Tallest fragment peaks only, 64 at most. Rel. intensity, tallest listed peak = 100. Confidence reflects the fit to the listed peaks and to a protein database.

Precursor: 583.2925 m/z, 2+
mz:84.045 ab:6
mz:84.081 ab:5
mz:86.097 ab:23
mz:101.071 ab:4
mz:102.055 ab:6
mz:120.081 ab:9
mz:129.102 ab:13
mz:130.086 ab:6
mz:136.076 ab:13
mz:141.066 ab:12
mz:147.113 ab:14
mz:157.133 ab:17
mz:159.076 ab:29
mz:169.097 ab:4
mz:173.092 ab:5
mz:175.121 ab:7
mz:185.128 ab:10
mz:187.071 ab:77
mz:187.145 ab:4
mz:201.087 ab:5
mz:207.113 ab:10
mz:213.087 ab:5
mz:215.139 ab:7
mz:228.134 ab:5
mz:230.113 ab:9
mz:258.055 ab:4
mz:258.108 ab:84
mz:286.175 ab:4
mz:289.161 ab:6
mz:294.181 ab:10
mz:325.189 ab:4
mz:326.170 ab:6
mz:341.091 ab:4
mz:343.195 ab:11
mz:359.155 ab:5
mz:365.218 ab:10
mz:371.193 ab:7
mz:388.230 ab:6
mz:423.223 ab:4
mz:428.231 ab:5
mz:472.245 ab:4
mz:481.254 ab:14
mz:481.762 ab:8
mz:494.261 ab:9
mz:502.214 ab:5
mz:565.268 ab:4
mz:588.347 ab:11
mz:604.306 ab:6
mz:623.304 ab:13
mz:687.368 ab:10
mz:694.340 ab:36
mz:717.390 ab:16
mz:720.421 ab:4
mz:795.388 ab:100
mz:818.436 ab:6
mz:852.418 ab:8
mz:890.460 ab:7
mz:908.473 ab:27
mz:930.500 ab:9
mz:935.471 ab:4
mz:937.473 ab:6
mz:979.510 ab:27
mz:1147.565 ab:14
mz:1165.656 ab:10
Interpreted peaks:
y1 +K	147.113
y2 +F	294.181
y3 +A	365.218
y4 +E	494.261
y5 +E	623.304
y6 +A	694.340
y7 +T	795.388
y8 +L	908.473
y9 +A	979.510
b2 +GE	187.071
b3 +A	258.108
b4 +L	371.193
b5 +T	472.245
y1-H2O	129.102
y1-NH3	130.086
y8-H2O	890.460
y9-H2O^2+	481.254
a2	159.076
a3	230.113
a4	343.195
internal AL-CO	157.133
internal TA	173.092
internal AL	185.128
internal LT-CO	187.145
internal EA	201.087
internal LT	215.139
internal ALT	286.175
imm E-H2O	84.045
imm K-NH3	84.081
imm L/I	86.097
imm E	102.055
imm F	120.081
ID: GEALTAEEAFK - secure
Modified residues: none
Formula: C51H80N12O19
Share of listed intensity explained: 73%
Source protein: Phenylalanine ammonia-lyase 1 (PAL1, P35510)
Organism: Arabidopsis thaliana
Peptide ends: one end was not made by the enzyme
Order not fixed by the main ion series: G1-E2

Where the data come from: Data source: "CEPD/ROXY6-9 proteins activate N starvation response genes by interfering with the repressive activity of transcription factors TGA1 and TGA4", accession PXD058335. Taxonomy: Arabidopsis thaliana. Experimental condition: strain: Col-0; material: root; treatment: biotin 150 µM, 1 h; extract: streptavidin pull-down of biotinylated proteins. Peptides were generated by digestion with trypsin. Note that the instrument was Q Exactive HF. Fragments with a clear isotope pattern were recalculated as singly charged ions.